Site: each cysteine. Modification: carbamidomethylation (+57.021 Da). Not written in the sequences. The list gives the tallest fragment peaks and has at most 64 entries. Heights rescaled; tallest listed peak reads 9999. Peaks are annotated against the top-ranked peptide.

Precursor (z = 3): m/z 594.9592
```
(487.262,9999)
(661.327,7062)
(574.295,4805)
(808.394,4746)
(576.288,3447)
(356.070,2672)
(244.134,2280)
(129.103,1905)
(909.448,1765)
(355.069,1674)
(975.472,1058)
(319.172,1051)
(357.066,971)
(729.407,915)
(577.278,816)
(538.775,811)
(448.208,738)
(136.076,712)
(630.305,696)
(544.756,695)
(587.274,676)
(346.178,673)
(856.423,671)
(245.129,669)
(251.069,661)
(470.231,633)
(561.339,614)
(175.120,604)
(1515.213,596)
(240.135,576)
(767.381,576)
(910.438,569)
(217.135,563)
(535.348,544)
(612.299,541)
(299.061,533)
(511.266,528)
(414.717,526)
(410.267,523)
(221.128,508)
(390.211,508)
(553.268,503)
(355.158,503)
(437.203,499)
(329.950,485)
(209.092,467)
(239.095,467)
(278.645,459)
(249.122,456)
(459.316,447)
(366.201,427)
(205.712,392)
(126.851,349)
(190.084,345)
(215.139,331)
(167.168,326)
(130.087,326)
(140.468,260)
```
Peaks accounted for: 175.12 (y1) | 319.17 (y3) | 390.21 (y4) | 487.26 (y5) | 244.13 (y5++) | 574.30 (y6) | 661.33 (y7) | 808.39 (y8) | 909.45 (y9) | 577.28 (y11++) | 630.31 (b5) | 975.47 (b8) | 470.23 (y5-NH3) | 278.65 (y6-H2O++) | 240.14 (b2-H2O) | 355.16 (b3-H2O) | 612.30 (b5-H2O) | 856.42 (b7-H2O) | 553.27 (b9-NH3++) | 217.14 (PF-CO internal) | 221.13 (FT-CO internal) | 245.13 (PF internal) | 249.12 (FT internal) | 346.18 (PFT internal)
Plausible peptides:
* EKDKEPFTFSSPASGR, high
Chemical formula: C78H119N21O27; Monoisotopic mass: 1781.8584 Da; Explained intensity: 62%; Bonds covered: 9 of 15; From protein: Transcription initiation factor TFIID subunit 2 (TAF2, Q6P1X5); Measured neutral mass: 1781.856 Da; Order not shown by the fragments: E1-E5, P6-F7, S14-G15

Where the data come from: Sample organism: Homo sapiens. Protein digestion was performed with trypsin. Spectra were acquired by HCD fragmentation.